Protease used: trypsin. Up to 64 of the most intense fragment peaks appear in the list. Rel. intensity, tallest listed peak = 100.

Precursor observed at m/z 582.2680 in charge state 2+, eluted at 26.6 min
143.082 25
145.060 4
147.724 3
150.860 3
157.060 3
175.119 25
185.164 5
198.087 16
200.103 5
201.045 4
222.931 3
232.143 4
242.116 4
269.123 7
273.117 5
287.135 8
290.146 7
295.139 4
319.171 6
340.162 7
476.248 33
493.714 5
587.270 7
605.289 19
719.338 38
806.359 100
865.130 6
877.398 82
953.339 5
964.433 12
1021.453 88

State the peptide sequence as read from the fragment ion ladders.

The neutral mass calculated from the precursor m/z 582.2680 and charge 2+ is 1162.521 Da.

Take water plus a proton (19.018) as the start and read the y series from the C-terminus:
y1 175.119: +156.101 = R
y2 290.146: +115.027 = D
y4 476.248: +186.102 = possibly S + V (order not shown)
y5 605.289: +129.041 = E
y6 719.338: +114.049 = N
y7 806.359: +87.021 = S
y8 877.398: +71.039 = A
y9 964.433: +87.035 = S
y10 1021.453: +57.020 = G
Delta mass, final y ion to intact peptide (MH+): 142.08 = a mass that would fit A + A

b series, read from the N-terminus, beginning at a proton (1.007):
b2 143.082: +142.075 = a mass that would fit A + A
b3 200.103: +57.021 = G
b4 287.135: +87.032 = S

The steps fix [142.075]GSASNE[186.102]DR, where a mass stands for residues that they leave open.

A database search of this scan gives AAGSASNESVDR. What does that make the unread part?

142.075: AA, 142.074 by calculation
186.102: SV, 186.100 by calculation
The peptide's calculated mass is 1162.521 Da.

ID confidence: very high, 99%
Fragment ions: 175.119 = y1, 290.146 = y2, 476.248 = y4, 605.289 = y5, 719.338 = y6, 806.359 = y7, 877.398 = y8, 964.433 = y9, 1021.453 = y10, 143.082 = b2, 200.103 = b3, 287.135 = b4, 273.117 = y2-NH3, 269.123 = b4-H2O, 340.162 = b5-H2O, 145.060 = int GS